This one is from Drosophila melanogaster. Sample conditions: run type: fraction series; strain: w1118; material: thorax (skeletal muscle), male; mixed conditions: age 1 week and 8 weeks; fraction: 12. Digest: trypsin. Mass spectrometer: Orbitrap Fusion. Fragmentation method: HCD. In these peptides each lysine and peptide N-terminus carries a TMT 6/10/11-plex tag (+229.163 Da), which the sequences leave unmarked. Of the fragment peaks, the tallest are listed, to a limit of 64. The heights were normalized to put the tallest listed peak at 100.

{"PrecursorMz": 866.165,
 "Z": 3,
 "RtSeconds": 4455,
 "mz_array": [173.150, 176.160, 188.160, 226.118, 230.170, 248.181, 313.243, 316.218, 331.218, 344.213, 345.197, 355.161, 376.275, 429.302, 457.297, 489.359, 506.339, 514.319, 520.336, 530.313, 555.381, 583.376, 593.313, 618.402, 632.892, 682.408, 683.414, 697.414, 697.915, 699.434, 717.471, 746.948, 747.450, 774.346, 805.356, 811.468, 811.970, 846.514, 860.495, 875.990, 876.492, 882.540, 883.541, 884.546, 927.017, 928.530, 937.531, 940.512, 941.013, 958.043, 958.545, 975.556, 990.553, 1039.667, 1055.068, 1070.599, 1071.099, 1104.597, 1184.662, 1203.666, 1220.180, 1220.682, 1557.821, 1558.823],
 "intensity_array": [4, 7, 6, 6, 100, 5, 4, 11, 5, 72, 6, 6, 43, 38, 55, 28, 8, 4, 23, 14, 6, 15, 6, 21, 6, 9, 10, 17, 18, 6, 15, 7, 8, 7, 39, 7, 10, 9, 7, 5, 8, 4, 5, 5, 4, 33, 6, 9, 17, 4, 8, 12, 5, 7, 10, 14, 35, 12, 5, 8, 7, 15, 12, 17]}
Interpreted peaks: 376.275 = y1 | 489.359 = y2 | 618.402 = y3 | 717.471 = y4 | 846.514 = y5 | 975.556 = y6 | 1104.597 = y7 | 1203.666 = y8 | 1557.821 = y11 | 958.043 = y12++ | 1070.599 = y14++ | 344.213 = b1 | 457.297 = b2 | 682.408 = b4 | 1039.667 = b5 | 520.336 = b5++ | 632.892 = b7++ | 697.414 = b8++ | 746.948 = b9++ | 811.468 = b10++ | 875.990 = b11++ | 940.512 = b12++ | 316.218 = a1 | 429.302 = a2 | 860.495 = p-NH3+++ | 226.118 = internal-PQ | 355.161 = internal-PQE | 583.376 = internal-PQK | 937.531 = internal-PQKPQE | 230.170 = tag ion | 697.915 = b8++ iso1 | 747.450 = b9++ iso1 | 811.970 = b10++ iso1 | 876.492 = b11++ iso1 | 941.013 = b12++ iso1 | 958.545 = y12++ iso1 | 1558.823 = y11 iso1
Possible sequences:
1) NIPQKPQEVEEEVELK	almost certain, 99%
Modified residues: only the fixed ones
Monoisotopic mass: 2595.4728 Da
Intensity explained: 72%
Cleavages seen: 13 of 15
From protein: Titin (sls, Q9I7U4)
Position in protein: 15011-15026
Protein's organism: Drosophila melanogaster
Precursor neutral mass: 2595.473 Da